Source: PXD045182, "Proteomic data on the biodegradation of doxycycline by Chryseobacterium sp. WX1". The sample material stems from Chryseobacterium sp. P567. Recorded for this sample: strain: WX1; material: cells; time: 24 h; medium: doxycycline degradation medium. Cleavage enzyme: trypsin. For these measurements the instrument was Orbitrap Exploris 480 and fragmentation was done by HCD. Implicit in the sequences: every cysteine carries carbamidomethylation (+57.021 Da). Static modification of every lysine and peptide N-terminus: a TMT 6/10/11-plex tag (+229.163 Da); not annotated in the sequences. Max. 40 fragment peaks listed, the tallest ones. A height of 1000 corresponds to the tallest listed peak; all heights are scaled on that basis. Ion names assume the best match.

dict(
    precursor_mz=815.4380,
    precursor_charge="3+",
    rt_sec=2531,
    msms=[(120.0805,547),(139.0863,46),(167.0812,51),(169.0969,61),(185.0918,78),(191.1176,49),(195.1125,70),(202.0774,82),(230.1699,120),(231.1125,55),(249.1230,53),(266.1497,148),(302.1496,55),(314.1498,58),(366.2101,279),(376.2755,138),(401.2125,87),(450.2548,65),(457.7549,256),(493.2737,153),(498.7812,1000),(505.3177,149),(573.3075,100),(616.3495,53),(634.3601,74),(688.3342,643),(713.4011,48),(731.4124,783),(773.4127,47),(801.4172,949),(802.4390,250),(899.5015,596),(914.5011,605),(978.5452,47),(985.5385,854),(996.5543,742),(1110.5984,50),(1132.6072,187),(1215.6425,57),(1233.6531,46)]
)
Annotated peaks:
y(1)	376.2755
y(2)	505.3177
y(3)	634.3601
y(4)	731.4124
y(4)²⁺	366.2101
y(6)	899.5015
y(6)²⁺	450.2548
y(7)	996.5543
y(7)²⁺	498.7812
y(8)	1110.5984
b(3)	573.3075
b(4)	688.3342
b(5)	801.4172
b(6)	914.5011
b(7)	985.5385
b(8)	1132.6072
b(9)	1233.6531
y(3)-H2O	616.3495
y(4)-H2O	713.4011
y(7)-H2O	978.5452
b(9)-H2O	1215.6425
int PA	169.0969
int PP	195.1125
int FT-H2O	231.1125
int FT	249.1230
int PPA	266.1497
Imm-F	120.0805
tag ion	230.1699
First choice: DIDDILAFTTNPPAPEEK [99%]
Modified residues: only the fixed ones | Monoisotopic mass: 2443.2888 Da | Precursor mass error: +1.4 ppm | Share of listed intensity explained: 88% | Bonds covered: 14 of 17 | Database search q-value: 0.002 | Residues whose order the peaks leave open: D1-D3, P13-A14